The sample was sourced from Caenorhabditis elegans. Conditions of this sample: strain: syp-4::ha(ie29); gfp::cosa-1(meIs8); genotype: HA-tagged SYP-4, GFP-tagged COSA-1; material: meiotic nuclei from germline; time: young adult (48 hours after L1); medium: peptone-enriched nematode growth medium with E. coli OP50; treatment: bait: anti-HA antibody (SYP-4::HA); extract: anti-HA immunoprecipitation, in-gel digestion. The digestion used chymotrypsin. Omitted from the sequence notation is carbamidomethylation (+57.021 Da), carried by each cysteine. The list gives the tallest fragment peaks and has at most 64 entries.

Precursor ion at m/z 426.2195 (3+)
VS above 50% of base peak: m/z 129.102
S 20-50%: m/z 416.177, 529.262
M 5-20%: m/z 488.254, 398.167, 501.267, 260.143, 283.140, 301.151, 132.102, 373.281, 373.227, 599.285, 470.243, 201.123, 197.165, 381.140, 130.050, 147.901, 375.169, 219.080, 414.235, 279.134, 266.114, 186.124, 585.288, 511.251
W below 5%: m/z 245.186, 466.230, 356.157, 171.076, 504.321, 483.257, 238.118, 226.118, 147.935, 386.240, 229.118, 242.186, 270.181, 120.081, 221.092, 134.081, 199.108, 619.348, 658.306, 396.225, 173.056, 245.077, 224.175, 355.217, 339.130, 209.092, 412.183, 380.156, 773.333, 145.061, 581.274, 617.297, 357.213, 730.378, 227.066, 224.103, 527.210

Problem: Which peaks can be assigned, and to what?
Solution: y1 +L at 132.102 | y2 +I at 245.186 | y3 +K at 373.281 | y4 +M at 504.321 | y5 +D at 619.348 | b2 +DG at 173.056 | b3 +K at 301.151 | b4 +D at 416.177 | b5 +L at 529.262 | b6 +E at 658.306 | b7 +D at 773.333 | y6-H2O at 730.378 | b3-H2O at 283.140 | b4-H2O at 398.167 | b5-H2O at 511.251 | a2 at 145.061 | a5 at 501.267 | internal-KDL at 357.213 | internal-MKI at 373.227 | internal-DMK at 375.169 | internal-GKDL at 414.235 | internal-DMKI at 488.254

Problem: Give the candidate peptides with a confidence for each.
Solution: DGKDLEDMKIL - 99%